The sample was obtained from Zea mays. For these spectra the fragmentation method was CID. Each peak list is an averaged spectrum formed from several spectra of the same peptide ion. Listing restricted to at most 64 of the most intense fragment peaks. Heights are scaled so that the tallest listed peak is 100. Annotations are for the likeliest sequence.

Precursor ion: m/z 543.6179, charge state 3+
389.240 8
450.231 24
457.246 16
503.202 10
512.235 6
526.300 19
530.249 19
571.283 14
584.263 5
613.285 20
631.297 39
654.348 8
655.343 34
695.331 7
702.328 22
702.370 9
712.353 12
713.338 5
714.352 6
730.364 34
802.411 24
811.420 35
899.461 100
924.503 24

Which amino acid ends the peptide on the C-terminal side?
Arginine, i.e. R.

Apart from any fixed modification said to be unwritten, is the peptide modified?
No, there is none to report.

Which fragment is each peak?
m/z 389.24: y3
m/z 526.30: y4
m/z 655.34: y5
m/z 802.41: y6
m/z 899.46: y7
m/z 450.23: y7²⁺
m/z 530.25: b5
m/z 631.30: b6
m/z 730.36: b7
m/z 512.24: b5-H2O
m/z 613.29: b6-H2O
m/z 712.35: b7-H2O
m/z 713.34: b7-NH3
m/z 702.37: a7

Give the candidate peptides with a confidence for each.
KNTADTVPFEHLTR [very strong]

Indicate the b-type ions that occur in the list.
b5, b6 and b7.

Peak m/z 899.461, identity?
Peak m/z 899.461 -> y7: the last 7 residues (PFEHLTR), charge 1+.

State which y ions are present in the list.
y3, y4, y5, y6 and y7.